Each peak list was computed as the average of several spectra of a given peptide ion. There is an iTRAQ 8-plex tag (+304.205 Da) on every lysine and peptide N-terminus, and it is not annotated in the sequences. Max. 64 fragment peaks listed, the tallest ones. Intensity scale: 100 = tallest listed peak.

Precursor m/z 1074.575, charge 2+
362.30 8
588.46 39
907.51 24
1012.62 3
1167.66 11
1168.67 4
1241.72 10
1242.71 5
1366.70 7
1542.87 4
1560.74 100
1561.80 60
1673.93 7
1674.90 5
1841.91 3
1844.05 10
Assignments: y13 (1560.74), y13 13C (1561.80), b3 (588.46), y7 (907.51), b9 (1241.72), b1 (362.30), y14 (1673.93), y11 (1366.70), y14 13C (1674.90), b9 13C (1242.71), y13-H2O (1542.87)
Sequences that fit: {"GLLPPNVMDSEQQIFR": 0.90}
Molecular formula: C88[13C]7H154N25[15N]O28S
Calculated monoisotopic mass: 2147.1352 Da
Share of listed intensity explained: 90%
Backbone bonds with an ion: 5 of 15
Source protein: NAD-dependent malic enzyme 1, mitochondrial (NAD-ME1, Q9SIU0)
Residues whose order the peaks leave open: N6-D9, S10-R16

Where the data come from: Sampled organism(s): Arabidopsis thaliana. The method of fragmentation was CID. Fragment m/z values are accurate only to about 0.5.